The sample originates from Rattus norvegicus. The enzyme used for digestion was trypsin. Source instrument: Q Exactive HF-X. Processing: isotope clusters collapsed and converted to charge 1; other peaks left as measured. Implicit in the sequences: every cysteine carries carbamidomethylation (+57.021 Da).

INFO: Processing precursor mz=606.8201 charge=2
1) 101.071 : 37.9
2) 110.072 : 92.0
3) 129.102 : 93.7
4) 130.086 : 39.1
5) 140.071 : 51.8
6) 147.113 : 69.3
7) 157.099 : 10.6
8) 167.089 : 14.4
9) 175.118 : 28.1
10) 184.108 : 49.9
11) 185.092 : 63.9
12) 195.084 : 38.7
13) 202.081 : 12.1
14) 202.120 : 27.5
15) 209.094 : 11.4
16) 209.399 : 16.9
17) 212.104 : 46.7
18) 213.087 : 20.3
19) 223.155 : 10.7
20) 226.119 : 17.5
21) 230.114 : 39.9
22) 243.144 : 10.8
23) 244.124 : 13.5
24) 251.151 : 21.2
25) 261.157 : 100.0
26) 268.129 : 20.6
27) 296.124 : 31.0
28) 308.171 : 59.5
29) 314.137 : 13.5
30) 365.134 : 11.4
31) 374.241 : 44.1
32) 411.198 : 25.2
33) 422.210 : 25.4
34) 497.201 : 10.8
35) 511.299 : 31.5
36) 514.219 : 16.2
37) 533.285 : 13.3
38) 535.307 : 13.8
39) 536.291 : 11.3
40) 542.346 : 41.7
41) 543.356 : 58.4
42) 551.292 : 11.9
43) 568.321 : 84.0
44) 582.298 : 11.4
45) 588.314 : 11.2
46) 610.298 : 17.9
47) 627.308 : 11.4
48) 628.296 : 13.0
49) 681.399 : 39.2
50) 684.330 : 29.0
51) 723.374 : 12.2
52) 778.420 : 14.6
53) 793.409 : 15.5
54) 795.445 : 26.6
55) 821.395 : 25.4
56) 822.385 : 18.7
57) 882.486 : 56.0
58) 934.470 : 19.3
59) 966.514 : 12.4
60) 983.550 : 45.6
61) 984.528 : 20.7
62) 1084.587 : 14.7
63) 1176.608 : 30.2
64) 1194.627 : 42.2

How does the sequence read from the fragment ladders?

Taking the precursor at m/z 606.8201 with its charge of 2+, we get a neutral mass of 1211.626 Da.

y series read C-terminus first; origin at water plus a proton (19.018):
y1 147.113: +128.095 = K
y2 261.157: +114.044 = N
y3 374.241: +113.084 = L/I
y4 511.299: +137.058 = H
y5 568.321: +57.022 = G
y6 681.399: +113.078 = L/I
y7 795.445: +114.046 = N
y8 882.486: +87.041 = S
y10 1084.587: +202.101 = possibly T + T
Last y ion to whole peptide (MH+): 128.05 = Q

Putting the steps together: Q[gap 202.101]SNLGHLNK. This is not a full sequence. Each L may be isoleucine.

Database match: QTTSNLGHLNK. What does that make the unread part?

- TT: calculated 202.095, observed 202.101
Whole peptide: calculated 1211.626 Da, measured 1211.626.

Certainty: 99%
Ion assignments:
147.113: y1
261.157: y2
374.241: y3
511.299: y4
568.321: y5
681.399: y6
795.445: y7
882.486: y8
1084.587: y10
230.114: b2
129.102: y1-H2O
130.086: y1-NH3
243.144: y2-H2O
551.292: y5-NH3
778.420: y7-NH3
966.514: y9-NH3
212.104: b2-H2O
213.087: b2-NH3
314.137: b3-NH3
514.219: b5-H2O
627.308: b6-H2O
628.296: b6-NH3
684.330: b7-H2O
821.395: b8-H2O
822.385: b8-NH3
411.198: b8-H2O(2+)
934.470: b9-H2O
101.071: a1
202.120: a2
202.081: internal SN
223.155: internal HL-CO
251.151: internal HL
308.171: internal LGH
110.072: H immonium